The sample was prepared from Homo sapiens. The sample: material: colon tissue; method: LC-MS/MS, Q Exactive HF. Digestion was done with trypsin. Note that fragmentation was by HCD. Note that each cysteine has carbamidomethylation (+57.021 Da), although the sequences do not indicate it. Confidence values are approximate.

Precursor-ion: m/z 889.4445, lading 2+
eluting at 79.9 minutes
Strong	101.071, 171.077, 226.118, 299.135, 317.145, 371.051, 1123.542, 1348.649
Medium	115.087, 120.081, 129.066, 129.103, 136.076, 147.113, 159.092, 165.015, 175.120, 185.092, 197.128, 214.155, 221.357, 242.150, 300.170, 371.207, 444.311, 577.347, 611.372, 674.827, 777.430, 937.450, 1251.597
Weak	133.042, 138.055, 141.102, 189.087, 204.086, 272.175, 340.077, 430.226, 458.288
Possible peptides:
- STQIPQWCAEFALAR (0.90)
Chemical formula: C79H120N22O23S
Calculated mass: 1776.8617 Da
Precursor mass error: +7.1 ppm
Measured neutral mass: 1776.874 Da
Order not fixed by the main ion series: S1-T2, A9-E10, F11-A14
Peak assignments: 175.120 = y1; 577.347 = y5; 777.430 = y7; 937.450 = y8; 1123.542 = y9; 1251.597 = y10; 1348.649 = y11; 674.827 = y11^2; 189.087 = b2; 317.145 = b3; 430.226 = b4; 171.077 = b2-H2O; 299.135 = b3-H2O; 214.155 = QI-CO internal; 226.118 = PQ internal; 242.150 = QI internal; 101.071 = Imm-Q; 120.081 = Imm-F; 133.042 = Imm-C(cam); 159.092 = Imm-W